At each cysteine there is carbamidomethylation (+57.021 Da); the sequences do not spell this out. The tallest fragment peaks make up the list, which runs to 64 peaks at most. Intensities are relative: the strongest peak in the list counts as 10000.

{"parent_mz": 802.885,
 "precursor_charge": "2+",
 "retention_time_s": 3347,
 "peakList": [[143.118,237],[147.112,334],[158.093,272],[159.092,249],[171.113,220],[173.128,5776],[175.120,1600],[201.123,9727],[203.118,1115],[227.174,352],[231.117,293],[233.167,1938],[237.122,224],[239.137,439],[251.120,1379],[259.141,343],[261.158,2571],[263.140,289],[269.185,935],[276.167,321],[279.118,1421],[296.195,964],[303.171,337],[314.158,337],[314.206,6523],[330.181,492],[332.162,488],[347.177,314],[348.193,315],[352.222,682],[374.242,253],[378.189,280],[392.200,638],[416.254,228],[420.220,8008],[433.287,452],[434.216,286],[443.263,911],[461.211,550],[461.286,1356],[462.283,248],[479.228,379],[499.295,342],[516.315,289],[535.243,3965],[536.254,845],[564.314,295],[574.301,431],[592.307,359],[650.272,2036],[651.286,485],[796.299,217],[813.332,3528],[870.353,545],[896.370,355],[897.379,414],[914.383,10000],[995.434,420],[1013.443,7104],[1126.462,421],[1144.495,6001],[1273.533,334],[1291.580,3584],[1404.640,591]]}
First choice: SLLFMVTYDDGSTR (0.99)
Mods: none | Formula: C70H109N17O24S | Neutral mass: 1603.755 Da | Order not fixed by the main ion series: S1-L2, G11-S12
Assigned peaks: y8 at 914.383 | b2 at 201.123 | y4 at 420.220 | y9 at 1013.443 | b3 at 314.206 | y10 at 1144.495 | a2 at 173.128 | y5 at 535.243 | y11 at 1291.580 | y7 at 813.332 | internal LF at 261.158 | y6 at 650.272 | y1 at 175.120 | b3-H2O at 296.195 | b4-H2O at 443.263 | internal LFM at 392.200 | y12 at 1404.640 | internal MVT at 332.162 | b5-H2O at 574.301 | y10-H2O at 1126.462 | y9-H2O at 995.434 | internal FMVT at 479.228 | b5 at 592.307 | y8-H2O at 896.370 | internal LL at 227.174 | y2-NH3 at 259.141 | y11-H2O at 1273.533 | y2 at 276.167 | internal MV at 231.117 | y1-NH3 at 158.093 | internal LLF at 374.242 | y7-NH3 at 796.299

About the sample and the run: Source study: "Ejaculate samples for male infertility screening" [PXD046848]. The sample is from Homo sapiens. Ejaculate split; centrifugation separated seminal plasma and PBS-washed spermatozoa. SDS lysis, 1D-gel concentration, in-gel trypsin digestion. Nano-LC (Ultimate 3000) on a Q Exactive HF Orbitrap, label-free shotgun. The protein sample was treated with trypsin for digestion. Instrument: Q Exactive HF.